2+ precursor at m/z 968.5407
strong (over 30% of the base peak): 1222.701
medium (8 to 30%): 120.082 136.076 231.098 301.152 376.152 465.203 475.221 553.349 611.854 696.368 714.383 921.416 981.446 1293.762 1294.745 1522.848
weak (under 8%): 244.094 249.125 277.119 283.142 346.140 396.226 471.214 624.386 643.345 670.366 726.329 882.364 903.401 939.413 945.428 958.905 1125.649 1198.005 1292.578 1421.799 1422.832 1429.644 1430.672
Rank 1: AAGTITQAPPYAVAAPPLAR
Confidence in the match: high
Next best: none in contention
Calculated mass: 1935.0578 Da | Precursor mass error: +4.7 ppm | Cleavages seen: 8 of 19 | Protein: Cdc42 effector protein 4 (CDC42EP4, Q9H3Q1) | Protein's organism: Homo sapiens | Precursor neutral mass: 1935.067 Da
Peaks accounted for: 136.076: Imm-Y | 283.142: b4-H2O+ | 301.152: b4+ | 396.226: b5-H2O+ | 553.349: y5+ | 611.854: y12++ | 624.386: y6+ | 643.345: b7+ | 696.368: b8-H2O+ | 714.383: b8+ | 1125.649: y11+ | 1222.701: y12+ | 1421.799: y14+ | 1522.848: y15+

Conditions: Derived from Homo sapiens. Note that fragmentation was by HCD.